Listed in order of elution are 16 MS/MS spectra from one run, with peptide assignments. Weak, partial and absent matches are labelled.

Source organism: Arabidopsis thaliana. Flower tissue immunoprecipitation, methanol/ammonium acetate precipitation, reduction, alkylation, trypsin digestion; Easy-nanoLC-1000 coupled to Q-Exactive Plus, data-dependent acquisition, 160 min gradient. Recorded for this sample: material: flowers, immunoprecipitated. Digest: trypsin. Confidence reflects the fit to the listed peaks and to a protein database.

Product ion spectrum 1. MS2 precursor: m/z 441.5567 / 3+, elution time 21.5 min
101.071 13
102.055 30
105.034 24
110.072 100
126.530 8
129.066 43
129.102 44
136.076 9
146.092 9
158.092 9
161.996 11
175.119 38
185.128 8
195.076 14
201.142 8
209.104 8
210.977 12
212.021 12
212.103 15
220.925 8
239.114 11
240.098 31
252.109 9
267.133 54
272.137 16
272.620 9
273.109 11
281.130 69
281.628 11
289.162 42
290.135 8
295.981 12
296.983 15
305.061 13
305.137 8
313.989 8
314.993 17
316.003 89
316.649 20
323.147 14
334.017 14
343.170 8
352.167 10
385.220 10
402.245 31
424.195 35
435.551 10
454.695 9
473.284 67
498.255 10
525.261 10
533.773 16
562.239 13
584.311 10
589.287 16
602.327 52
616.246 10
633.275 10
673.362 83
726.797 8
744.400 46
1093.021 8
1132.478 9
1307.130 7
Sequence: QQANHAAEAINR 99%
Formula: C53H87N21O19; Explained intensity: 61%; Neutral mass: 1321.648 Da; Residues whose order the peaks leave open: N4-H5
Ions assigned: {"a1": 101.071, "imm. E": 102.055, "imm. H": 110.072, "y1-NH3": 158.092, "y1": 175.119, "internal AI": 185.128, "internal HA": 209.104, "b2-H2O": 239.114, "b2-NH3": 240.098, "internal NH": 252.109, "y2-NH3": 272.137, "b5-H2O 2+": 281.130, "y2": 289.162, "b5 2+": 290.135, "b6-H2O 2+": 316.649, "internal ANH": 323.147, "b7-H2O 2+": 352.167, "y3-NH3": 385.220, "y3": 402.245, "b4-H2O": 424.195, "parent-H2O 3+": 435.551, "y4": 473.284, "y9 2+": 498.255, "y10-NH3 2+": 525.261, "y10 2+": 533.773, "b5-NH3": 562.239, "y5-H2O": 584.311, "y11-NH3 2+": 589.287, "y5": 602.327, "b6-NH3": 633.275, "y6": 673.362, "y7": 744.400}

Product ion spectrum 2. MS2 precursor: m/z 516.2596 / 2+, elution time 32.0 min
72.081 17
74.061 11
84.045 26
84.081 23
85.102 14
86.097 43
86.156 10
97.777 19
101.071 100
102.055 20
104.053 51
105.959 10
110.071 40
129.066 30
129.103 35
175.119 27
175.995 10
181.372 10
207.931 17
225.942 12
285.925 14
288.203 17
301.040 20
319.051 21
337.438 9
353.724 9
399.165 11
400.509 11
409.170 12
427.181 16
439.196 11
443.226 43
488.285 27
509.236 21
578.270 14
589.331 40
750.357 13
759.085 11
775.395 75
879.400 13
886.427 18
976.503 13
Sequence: GAQGETEALR 99%
Formula: C41H70N14O17; Explained intensity: 49%; Neutral mass: 1030.505 Da; Residues whose order the peaks leave open: G1-A2, G4-E5, E7-A8
Ions assigned: {"imm. T": 74.061, "imm. E-H2O": 84.045, "imm. L/I": 86.097, "a2": 101.071, "imm. E": 102.055, "b2": 129.066, "y1": 175.119, "y2": 288.203, "y8-H2O 2+": 443.226, "y4": 488.285, "y5": 589.331, "y7": 775.395, "y8-NH3": 886.427}

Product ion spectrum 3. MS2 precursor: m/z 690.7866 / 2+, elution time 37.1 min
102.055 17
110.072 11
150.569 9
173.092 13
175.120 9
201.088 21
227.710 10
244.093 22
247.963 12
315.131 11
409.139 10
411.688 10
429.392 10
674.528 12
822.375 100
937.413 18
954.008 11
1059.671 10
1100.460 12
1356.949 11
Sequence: AENEDPGNDTYR 90%
Formula: C55H81N17O25; Explained intensity: 65%; Neutral mass: 1379.559 Da; Residues whose order the peaks leave open: A1-E2, P6-Y11
Ions assigned: {"imm. E": 102.055, "a2": 173.092, "y1": 175.120, "b2": 201.088, "internal EN": 244.093, "b3": 315.131, "y7 2+": 411.688, "y7": 822.375, "y8": 937.413}

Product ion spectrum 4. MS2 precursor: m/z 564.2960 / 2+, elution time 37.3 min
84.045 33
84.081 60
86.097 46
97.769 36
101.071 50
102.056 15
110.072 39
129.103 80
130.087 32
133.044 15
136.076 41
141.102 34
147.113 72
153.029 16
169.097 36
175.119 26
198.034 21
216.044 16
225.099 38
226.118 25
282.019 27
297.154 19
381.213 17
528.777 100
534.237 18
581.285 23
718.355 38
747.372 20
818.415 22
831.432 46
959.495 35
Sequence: APQLHAEAYK 99%
Formula: C51H78N14O15; Explained intensity: 81%; Neutral mass: 1126.577 Da; Residues whose order the peaks leave open: A6-E7
Ions assigned: {"imm. E-H2O": 84.045, "imm. K-NH3": 84.081, "imm. L/I": 86.097, "imm. Q": 101.071, "imm. E": 102.056, "imm. H": 110.072, "y1-H2O": 129.103, "y1-NH3": 130.087, "imm. Y": 136.076, "a2": 141.102, "y1": 147.113, "b2": 169.097, "internal PQ": 226.118, "b3": 297.154, "y3": 381.213, "y9 2+": 528.777, "y5": 581.285, "y6": 718.355, "b7": 747.372, "b8": 818.415, "y7": 831.432, "y8": 959.495}

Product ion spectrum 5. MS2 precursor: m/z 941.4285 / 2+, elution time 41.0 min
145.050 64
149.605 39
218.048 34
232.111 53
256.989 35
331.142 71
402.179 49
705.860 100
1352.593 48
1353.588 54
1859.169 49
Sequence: C(+57.02)VAAKGDDAPEC(+57.02)DKFAK 60%; none of these 40%
Neutral mass: 1880.842 Da
Ions assigned: {"a2": 232.111, "b3": 331.142, "b4": 402.179, "y12": 1352.593, "y12 13C": 1353.588}

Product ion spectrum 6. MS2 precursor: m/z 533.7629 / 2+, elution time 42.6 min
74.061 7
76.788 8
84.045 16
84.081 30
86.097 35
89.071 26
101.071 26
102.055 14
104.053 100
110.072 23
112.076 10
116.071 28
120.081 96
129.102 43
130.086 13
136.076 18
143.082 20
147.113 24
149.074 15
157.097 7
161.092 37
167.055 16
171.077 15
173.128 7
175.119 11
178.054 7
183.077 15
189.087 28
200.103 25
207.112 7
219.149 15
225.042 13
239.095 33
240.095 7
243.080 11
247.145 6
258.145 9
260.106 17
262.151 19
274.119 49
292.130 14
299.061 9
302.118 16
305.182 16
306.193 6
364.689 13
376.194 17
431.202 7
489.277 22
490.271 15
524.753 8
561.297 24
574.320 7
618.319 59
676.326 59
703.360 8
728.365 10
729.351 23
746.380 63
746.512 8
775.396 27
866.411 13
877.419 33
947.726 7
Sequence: GSFVDAGQSAK 99%
Formula: C45H71N13O17; Explained intensity: 32%; Neutral mass: 1065.511 Da; Residues whose order the peaks leave open: G1-F3, A6-Q8, S9-A10
Ions assigned: {"imm. Q-NH3": 84.045, "imm. K-NH3": 84.081, "imm. Q": 101.071, "imm. F": 120.081, "y1-H2O": 129.102, "y1-NH3": 130.086, "y1": 147.113, "b3-H2O": 274.119, "b3": 292.130, "y3": 305.182, "parent-H2O 2+": 524.753, "y6": 561.297, "y7": 676.326, "y8": 775.396}
Likely interfering peptide: STMQELNSR, charge 2, m/z 533.25; its peaks: y1 175.119, b2 189.087, y2 262.151, y3 376.194, y4 489.277, y5 618.319, y6 746.380, y7 877.419

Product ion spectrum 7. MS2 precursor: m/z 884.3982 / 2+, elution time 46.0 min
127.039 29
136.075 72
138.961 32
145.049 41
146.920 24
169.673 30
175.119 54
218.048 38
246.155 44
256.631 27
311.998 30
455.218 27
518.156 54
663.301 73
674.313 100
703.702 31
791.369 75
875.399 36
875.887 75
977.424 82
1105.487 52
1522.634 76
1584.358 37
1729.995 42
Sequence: FSADRVDAQDNSSEAR 90%
Formula: C70H110N24O30; Explained intensity: 53%; Protein: Vesicle-associated protein 1-2 (PVA12, Q9SHC8); Protein's organism: Arabidopsis thaliana; Neutral mass: 1766.782 Da; Residues whose order the peaks leave open: F1-D4, R5-D7, A8-D10, N11-E14
Ions assigned: {"y1": 175.119, "y2": 246.155, "y6": 663.301, "y12 2+": 674.313, "b7": 791.369, "parent-NH3 2+": 875.887, "y9": 977.424, "b10": 1105.487, "b14": 1522.634}

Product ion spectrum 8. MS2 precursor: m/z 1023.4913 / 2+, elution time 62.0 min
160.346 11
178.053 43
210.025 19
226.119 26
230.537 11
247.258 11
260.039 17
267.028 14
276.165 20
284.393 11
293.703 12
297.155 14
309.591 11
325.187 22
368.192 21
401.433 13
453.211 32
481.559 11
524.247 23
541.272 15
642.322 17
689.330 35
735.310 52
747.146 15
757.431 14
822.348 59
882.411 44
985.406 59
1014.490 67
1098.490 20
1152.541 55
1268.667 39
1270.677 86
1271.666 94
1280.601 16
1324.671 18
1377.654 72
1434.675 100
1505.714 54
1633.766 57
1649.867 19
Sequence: QAGGVGAAGPGAGGGVGGGGAYSSAR 90%
Formula: C83H132N30O31; Explained intensity: 45%; Neutral mass: 2044.968 Da; Residues whose order the peaks leave open: Q1-V5, G6-A7, G11-A12, G13-V16, G17-R26
Ions assigned: {"internal AGP": 226.119, "internal AAGP": 297.155, "b6-NH3": 453.211, "b7-NH3": 524.247, "b7": 541.272, "y17 2+": 689.330, "y10": 882.411, "parent-H2O 2+": 1014.490, "y14": 1152.541, "y16": 1280.601, "y17": 1377.654, "y18": 1434.675, "y19": 1505.714, "y21": 1633.766}

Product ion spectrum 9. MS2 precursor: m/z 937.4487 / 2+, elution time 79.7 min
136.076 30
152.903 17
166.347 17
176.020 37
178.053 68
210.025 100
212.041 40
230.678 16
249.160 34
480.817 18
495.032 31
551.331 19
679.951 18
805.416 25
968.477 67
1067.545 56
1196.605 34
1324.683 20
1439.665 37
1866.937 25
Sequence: IYSADQEVYNGSVTTAR 90%
Formula: C80H124N22O30; Explained intensity: 40%; Neutral mass: 1872.883 Da; Residues whose order the peaks leave open: I1-A4, D5-Q6, N10-R17
Ions assigned: {"imm. Y": 136.076, "a2": 249.160, "y8": 805.416, "y9": 968.477, "y10": 1067.545, "y11": 1196.605, "y13": 1439.665}

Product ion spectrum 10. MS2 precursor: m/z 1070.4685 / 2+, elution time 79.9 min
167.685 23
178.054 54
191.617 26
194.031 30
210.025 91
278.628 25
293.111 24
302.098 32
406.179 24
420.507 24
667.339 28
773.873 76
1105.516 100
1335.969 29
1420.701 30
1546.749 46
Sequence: DGEYEPSEKPEPDTDYIR 60%; none of these 40%
Neutral mass: 2138.922 Da
Ions assigned: {"internal EY": 293.111, "b3": 302.098, "y5": 667.339, "y13 2+": 773.873, "y9": 1105.516, "y13": 1546.749}

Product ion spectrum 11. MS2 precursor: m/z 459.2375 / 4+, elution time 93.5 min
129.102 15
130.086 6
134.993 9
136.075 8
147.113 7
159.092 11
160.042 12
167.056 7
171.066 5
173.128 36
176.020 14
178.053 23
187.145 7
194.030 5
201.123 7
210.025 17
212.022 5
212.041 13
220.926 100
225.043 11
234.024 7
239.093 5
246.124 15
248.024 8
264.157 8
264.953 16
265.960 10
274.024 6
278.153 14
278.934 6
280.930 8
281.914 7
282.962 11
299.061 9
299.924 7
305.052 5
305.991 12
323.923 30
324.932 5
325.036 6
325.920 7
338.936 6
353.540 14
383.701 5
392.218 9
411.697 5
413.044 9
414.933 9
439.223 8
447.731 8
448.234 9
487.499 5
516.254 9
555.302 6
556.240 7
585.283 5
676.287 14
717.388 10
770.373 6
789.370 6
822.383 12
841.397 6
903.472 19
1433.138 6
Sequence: HKFAAPNQVATIYDMK 90%
Formula: C83H128N22O23S; Explained intensity: 14%; Neutral mass: 1832.921 Da; Residues whose order the peaks leave open: H1-A5, P6-N7, V9-A10, T11-I12, Y13-D14
Ions assigned: {"y1-H2O": 129.102, "y1-NH3": 130.086, "imm. Y": 136.075, "y1": 147.113, "y2": 278.153, "b7 2+": 383.701, "b8-NH3 2+": 439.223, "b8 2+": 447.731, "b8 2+ 13C": 448.234, "b5": 555.302, "y4": 556.240, "y6": 770.373}

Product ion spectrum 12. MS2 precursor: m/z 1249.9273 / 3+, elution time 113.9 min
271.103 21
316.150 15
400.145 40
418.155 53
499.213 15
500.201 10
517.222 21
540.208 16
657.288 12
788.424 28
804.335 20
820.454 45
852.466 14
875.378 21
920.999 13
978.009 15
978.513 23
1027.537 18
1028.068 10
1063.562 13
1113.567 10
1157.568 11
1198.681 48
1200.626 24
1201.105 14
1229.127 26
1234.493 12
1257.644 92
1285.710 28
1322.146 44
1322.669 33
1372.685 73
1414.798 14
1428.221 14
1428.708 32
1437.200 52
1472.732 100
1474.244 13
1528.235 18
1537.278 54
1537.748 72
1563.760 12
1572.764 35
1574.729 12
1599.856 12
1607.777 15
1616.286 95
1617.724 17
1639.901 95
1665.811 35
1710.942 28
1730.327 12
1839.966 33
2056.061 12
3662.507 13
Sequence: NSSEVSAEAETEGGSSTAVDEAPKESPSLISALNVER 99%
Formula: C153H251N43O66; Explained intensity: 73%; Neutral mass: 3746.760 Da; Residues whose order the peaks leave open: N1-S3, A7-E8, T17-A18, P23-E25, P27-I30, S31-R37
Ions assigned: {"b3-H2O": 271.103, "internal SEV": 316.150, "b4-H2O": 400.145, "b4": 418.155, "b5-H2O": 499.213, "b5-NH3": 500.201, "b5": 517.222, "b7-H2O": 657.288, "y7": 788.424, "b8": 804.335, "y15 2+": 820.454, "b9": 875.378, "y18 2+": 978.009, "y18 2+ 13C": 978.513, "y19 2+": 1027.537, "y21 2+": 1113.567, "y11": 1198.681, "y23 2+": 1200.626, "y24 2+": 1229.127, "b12": 1234.493, "y25 2+": 1257.644, "y12": 1285.710, "y26 2+": 1322.146, "y27 2+": 1372.685, "y28-H2O 2+": 1428.221, "y28-NH3 2+": 1428.708, "y28 2+": 1437.200, "y29 2+": 1472.732, "y30-H2O 2+": 1528.235, "y31-H2O 2+": 1563.760, "y31 2+": 1572.764, "y32-NH3 2+": 1607.777, "y15": 1639.901, "y33 2+": 1665.811, "y16": 1710.942, "y34 2+": 1730.327, "y17": 1839.966}

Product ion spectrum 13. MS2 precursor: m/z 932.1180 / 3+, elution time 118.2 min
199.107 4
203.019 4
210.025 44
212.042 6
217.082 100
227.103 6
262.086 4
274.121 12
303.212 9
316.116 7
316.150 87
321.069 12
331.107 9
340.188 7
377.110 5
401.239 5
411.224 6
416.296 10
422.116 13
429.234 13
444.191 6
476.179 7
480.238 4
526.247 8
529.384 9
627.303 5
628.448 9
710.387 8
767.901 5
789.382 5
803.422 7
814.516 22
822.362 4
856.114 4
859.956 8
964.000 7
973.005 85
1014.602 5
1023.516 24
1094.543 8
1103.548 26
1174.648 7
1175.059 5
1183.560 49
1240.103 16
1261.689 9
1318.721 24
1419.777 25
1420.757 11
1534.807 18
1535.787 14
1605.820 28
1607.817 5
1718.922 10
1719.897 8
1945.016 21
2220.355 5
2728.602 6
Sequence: SEVIC(+57.02)C(+57.02)TPELADTGSC(+57.02)SLGEVIIKR 99%
Formula: C115H196N32O42S3; Explained intensity: 82%; Neutral mass: 2793.332 Da; Residues whose order the peaks leave open: S1-E2, P8-E9, C16-L18, G19-E20, K24-R25
Ions assigned: {"internal TP": 199.107, "b2": 217.082, "internal PE": 227.103, "internal C(+57.02)T": 262.086, "internal IC(+57.02)": 274.121, "y2": 303.212, "b3": 316.150, "internal C(+57.02)C(+57.02)": 321.069, "internal PEL": 340.188, "a4": 401.239, "b4-H2O": 411.224, "y3": 416.296, "internal C(+57.02)C(+57.02)T": 422.116, "b4": 429.234, "internal PELAD": 526.247, "y4": 529.384, "y5": 628.448, "y13 2+": 710.387, "y14 2+": 767.901, "y15 2+": 803.422, "y7": 814.516, "y16 2+": 859.956, "y18-H2O 2+": 964.000, "y18 2+": 973.005, "y19 2+": 1023.516, "y20-H2O 2+": 1094.543, "y20 2+": 1103.548, "y10": 1174.648, "y21-NH3 2+": 1175.059, "y21 2+": 1183.560, "y22 2+": 1240.103, "y11": 1261.689, "y12": 1318.721, "y13": 1419.777, "y14": 1534.807, "y15": 1605.820, "y16": 1718.922, "y18": 1945.016}

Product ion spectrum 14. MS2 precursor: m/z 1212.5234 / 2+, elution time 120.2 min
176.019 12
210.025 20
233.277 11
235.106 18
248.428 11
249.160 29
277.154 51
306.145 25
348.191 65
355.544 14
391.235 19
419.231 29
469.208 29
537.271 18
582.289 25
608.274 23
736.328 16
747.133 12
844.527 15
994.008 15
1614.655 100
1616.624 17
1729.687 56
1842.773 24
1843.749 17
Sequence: IYAAYIDPETC(+57.02)EFDQSQMDK 90%
Formula: C105H154N24O38S2; Explained intensity: 76%; Neutral mass: 2423.032 Da; Residues whose order the peaks leave open: I1-Y2, P8-D14, S16-K20
Ions assigned: {"internal YA": 235.106, "a2": 249.160, "b2": 277.154, "internal YAA": 306.145, "b3": 348.191, "a4": 391.235, "b4": 419.231, "internal YAAY": 469.208, "b5": 582.289, "y5": 608.274, "y6": 736.328, "y13": 1614.655, "y14": 1729.687, "y15": 1842.773}

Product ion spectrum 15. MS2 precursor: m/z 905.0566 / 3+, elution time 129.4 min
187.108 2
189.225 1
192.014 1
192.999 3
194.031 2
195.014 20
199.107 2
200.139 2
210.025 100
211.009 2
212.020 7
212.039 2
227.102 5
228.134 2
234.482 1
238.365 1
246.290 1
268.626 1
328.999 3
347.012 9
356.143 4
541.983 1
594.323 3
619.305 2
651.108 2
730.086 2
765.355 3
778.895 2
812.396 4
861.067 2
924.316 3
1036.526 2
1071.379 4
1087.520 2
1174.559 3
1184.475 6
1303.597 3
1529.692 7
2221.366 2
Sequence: GC(+57.02)SC(+57.02)TKDDFLPEESFQSMGNYLK 90%
Formula: C115H173N29O41S3; Explained intensity: 17%; Neutral mass: 2712.148 Da; Residues whose order the peaks leave open: G1-D8, P11-E12, F15-Q16, S17-M18, G19-K23
Ions assigned: {"y5": 594.323, "y13 2+": 765.355, "y7": 812.396, "b8": 924.316, "b9": 1071.379, "y9": 1087.520, "y10": 1174.559, "b10": 1184.475, "y11": 1303.597, "y13": 1529.692}

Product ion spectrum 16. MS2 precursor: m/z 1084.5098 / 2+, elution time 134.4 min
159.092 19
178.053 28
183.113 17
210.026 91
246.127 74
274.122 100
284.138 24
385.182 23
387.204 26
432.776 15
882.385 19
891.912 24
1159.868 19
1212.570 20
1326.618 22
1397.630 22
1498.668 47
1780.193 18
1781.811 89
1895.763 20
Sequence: C(+57.02)LIPWTANEGTYLMEVDR 90%
Formula: C95H146N24O30S2; Explained intensity: 62%; Protein: Probable methyltransferase PMT14 (At4g18030, Q94EJ6); Protein's organism: Arabidopsis thaliana; Neutral mass: 2167.005 Da; Residues whose order the peaks leave open: C1-L2, P4-W5, E9-R18
Ions assigned: {"imm. W": 159.092, "a2": 246.127, "b2": 274.122, "internal PW": 284.138, "b3": 387.204, "y10": 1212.570, "y11": 1326.618, "y12": 1397.630, "y13": 1498.668, "y15": 1781.811}